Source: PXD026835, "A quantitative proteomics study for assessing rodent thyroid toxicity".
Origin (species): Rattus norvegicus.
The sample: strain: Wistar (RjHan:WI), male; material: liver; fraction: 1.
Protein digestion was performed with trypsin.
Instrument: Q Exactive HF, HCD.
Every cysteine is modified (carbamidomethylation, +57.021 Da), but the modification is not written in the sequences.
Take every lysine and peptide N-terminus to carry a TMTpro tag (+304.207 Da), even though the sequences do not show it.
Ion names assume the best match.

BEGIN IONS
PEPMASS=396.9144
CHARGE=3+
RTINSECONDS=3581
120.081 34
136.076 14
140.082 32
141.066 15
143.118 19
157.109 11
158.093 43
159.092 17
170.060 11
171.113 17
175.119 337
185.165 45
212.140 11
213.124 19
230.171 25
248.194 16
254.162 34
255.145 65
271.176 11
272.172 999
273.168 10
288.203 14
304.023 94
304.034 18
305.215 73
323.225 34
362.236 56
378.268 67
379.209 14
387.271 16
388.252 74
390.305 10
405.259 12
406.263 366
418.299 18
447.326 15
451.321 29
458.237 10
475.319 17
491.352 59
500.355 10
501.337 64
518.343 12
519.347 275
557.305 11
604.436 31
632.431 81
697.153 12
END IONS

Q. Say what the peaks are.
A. {"y1 +R": 175.12, "y2 +P": 272.17, "y4 +AD": 458.24, "y5 +V": 557.31, "b1 +T": 406.26, "b2 +L": 519.35, "b3 +L": 632.43, "y1-H2O": 157.11, "y1-NH3": 158.09, "y2-H2O": 254.16, "y2-NH3": 255.15, "b2-H2O": 501.34, "a1": 378.27, "a2": 491.35, "a3": 604.44, "internal VA-CO": 143.12, "internal VA": 171.11, "cleaved tag": 305.22}

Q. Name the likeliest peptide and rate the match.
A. TLLVADPR (prob. 98%)

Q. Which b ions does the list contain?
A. b1, b2 and b3.

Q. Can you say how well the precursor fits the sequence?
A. Against the calculated m/z of 396.9139, the error is +1.3 ppm.